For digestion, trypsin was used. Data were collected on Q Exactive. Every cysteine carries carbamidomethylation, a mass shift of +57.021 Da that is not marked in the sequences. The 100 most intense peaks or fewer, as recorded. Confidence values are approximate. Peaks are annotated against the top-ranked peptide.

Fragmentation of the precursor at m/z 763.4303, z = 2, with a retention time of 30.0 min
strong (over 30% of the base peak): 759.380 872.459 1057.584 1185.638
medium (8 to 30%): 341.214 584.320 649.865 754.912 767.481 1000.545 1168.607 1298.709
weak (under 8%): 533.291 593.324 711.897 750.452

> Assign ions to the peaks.
533.291 y5, 759.380 y7, 872.459 y8, 1000.545 y9, 1057.584 y10, 1185.638 y11, 593.324 y11++, 1298.709 y12, 649.865 y12++, 341.214 b3, 767.481 b7, 1168.607 y11-NH3, 584.320 y11-H2O++, 750.452 b7-NH3, 754.912 prec-NH3++

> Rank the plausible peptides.
NLLQGKIPEGFGPR (prob. 99%)

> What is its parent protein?
Leucine-rich repeat-containing N-terminal plant-type domain-containing protein (AN1_LOCUS13511, A0A654F948), residues 280 to 293; it is shared, with other genes numbering 2.

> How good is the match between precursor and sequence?
Calc. m/z 763.4279, error +3.1 ppm.

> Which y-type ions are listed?
y5, y7, y8, y9, y10, y11 and y12.